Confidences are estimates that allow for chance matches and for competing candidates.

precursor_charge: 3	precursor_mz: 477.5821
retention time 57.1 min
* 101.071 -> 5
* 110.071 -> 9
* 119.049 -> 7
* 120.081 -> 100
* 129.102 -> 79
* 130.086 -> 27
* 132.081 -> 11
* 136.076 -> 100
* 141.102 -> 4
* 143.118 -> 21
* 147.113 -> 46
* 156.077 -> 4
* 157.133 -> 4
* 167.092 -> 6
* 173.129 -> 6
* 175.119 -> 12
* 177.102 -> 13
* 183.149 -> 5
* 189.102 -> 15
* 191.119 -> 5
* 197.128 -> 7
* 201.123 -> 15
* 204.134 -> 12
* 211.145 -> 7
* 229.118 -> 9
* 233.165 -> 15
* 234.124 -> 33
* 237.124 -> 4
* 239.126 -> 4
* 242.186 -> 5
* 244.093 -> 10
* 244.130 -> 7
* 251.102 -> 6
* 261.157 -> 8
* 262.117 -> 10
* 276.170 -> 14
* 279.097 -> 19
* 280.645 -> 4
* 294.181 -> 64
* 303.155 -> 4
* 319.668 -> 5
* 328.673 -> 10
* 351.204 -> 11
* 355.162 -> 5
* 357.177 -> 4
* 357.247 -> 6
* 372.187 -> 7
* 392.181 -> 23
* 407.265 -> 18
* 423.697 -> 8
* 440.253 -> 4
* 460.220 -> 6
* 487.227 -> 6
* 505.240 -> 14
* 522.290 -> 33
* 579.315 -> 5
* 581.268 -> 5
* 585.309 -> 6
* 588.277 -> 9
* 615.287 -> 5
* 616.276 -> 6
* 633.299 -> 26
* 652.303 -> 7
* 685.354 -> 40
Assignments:
imm. Q: 101.071
imm. F: 120.081
y1-H2O: 129.102
y1-NH3: 130.086
imm. Y: 136.076
y1: 147.113
internal DI-CO: 201.123
y3++: 204.134
internal DI: 229.118
internal IF-CO: 233.165
a2: 234.124
internal DQ: 244.093
internal KD: 244.130
internal YD-CO: 251.102
internal IF: 261.157
b2: 262.117
y2-H2O: 276.170
internal YD: 279.097
y2: 294.181
internal DQI: 357.177
internal KDQ: 372.187
internal IYD: 392.181
y3: 407.265
b4-H2O: 487.227
b4: 505.240
y4: 522.290
y9++: 585.309
b5-H2O: 615.287
b5-NH3: 616.276
b5: 633.299
y5: 685.354
Top candidate: [Carbamidomethyl]-GFKDQIYDIFK
Probability: 75%
Alternatives: something unlisted, probability 25%

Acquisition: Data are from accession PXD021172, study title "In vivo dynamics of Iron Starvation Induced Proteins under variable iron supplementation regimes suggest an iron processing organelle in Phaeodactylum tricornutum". The sample was sourced from Phaeodactylum tricornutum. The sample: material: cells. Proteolysis was carried out with trypsin. Source instrument: Q Exactive Plus.